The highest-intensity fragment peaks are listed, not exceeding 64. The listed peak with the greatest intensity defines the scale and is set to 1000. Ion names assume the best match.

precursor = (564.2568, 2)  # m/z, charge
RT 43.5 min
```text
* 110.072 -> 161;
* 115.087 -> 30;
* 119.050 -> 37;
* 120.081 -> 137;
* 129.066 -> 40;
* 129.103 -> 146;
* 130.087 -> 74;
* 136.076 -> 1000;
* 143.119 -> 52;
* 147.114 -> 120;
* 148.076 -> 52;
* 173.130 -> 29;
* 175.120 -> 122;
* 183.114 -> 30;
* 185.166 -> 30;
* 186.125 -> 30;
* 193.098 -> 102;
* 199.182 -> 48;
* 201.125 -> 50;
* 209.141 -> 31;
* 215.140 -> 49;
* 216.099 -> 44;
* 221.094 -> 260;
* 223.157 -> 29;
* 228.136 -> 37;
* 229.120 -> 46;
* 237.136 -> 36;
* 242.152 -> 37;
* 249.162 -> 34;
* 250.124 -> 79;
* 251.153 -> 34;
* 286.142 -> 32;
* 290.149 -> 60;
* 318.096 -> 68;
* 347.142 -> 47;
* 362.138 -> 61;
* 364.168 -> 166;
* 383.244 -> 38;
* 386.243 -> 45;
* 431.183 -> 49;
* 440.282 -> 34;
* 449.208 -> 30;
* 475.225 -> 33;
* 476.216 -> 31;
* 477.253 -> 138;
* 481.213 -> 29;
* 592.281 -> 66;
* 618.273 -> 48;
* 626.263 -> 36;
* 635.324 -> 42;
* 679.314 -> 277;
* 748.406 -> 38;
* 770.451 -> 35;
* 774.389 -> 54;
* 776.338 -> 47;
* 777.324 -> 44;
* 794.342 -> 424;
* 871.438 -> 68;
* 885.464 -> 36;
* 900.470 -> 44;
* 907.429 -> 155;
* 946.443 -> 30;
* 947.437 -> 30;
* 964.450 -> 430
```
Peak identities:
129.103  y1-H2O
130.087  y1-NH3
136.076  imm(Y)
147.114  y1
193.098  a2
201.125  internal LD-CO
221.094  b2
228.136  internal LN
229.120  internal LD
250.124  y2
286.142  internal GLD
318.096  internal DSD
347.142  y3-NH3
364.168  y3
431.183  internal LDSD
449.208  b4
477.253  y4
592.281  y5
679.314  y6
776.338  y7-H2O
794.342  y7
907.429  y8
946.443  y9-H2O
964.450  y9
Match: YGLDSDLNCK
Est. probability: 99%
Modifications: none; Molecular formula: C47H74N12O18S; Bonds covered: 9 of 9; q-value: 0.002; Neutral mass: 1126.499 Da; Order not shown by the fragments: none

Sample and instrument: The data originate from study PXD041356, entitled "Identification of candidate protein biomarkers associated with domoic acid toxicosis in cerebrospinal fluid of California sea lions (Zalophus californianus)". In terms of species, the sample is from Zalophus californianus. The sample was digested using trypsin. For these measurements the instrument was Orbitrap Fusion Lumos.